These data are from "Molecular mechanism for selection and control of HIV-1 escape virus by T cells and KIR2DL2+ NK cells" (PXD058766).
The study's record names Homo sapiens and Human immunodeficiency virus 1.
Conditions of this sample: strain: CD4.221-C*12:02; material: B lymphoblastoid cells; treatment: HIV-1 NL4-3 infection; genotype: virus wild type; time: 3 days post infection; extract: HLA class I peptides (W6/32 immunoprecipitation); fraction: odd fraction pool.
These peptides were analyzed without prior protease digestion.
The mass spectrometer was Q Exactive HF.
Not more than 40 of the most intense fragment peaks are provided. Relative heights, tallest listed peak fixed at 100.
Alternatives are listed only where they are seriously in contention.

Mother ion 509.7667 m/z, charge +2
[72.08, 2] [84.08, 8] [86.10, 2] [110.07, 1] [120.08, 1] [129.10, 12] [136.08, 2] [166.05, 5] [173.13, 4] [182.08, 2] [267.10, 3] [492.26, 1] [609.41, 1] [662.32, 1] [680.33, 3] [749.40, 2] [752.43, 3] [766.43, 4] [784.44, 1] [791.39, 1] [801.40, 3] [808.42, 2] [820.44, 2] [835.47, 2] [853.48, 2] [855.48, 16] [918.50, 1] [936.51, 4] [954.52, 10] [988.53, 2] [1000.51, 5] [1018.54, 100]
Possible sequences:
1. (-17.03)-QVKGKIDTM(+15.99) | 90%
Modified residues: cyclisation to pyroglutamate on the N-terminus and oxidation on M9
Chemical formula: C43H75N11O15S
Calculated monoisotopic mass: 1017.5165 Da
Intensity explained: 17%
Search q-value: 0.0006
Protein match: Mediator of RNA polymerase II transcription subunit 10 (MED10, Q9BTT4)
Position in protein: 94-102
Organism: Homo sapiens
Peak labels:
* 166.05 = y(1)
* 267.10 = y(2)
* 680.33 = y(6)
* 808.42 = y(7)
* 752.43 = b(7)
* 853.48 = b(8)
* 662.32 = y(6)-H2O
* 791.39 = y(7)-NH3
* 835.47 = b(8)-H2O
* 72.08 = V immonium
* 84.08 = K-NH3 immonium
* 86.10 = L/I immonium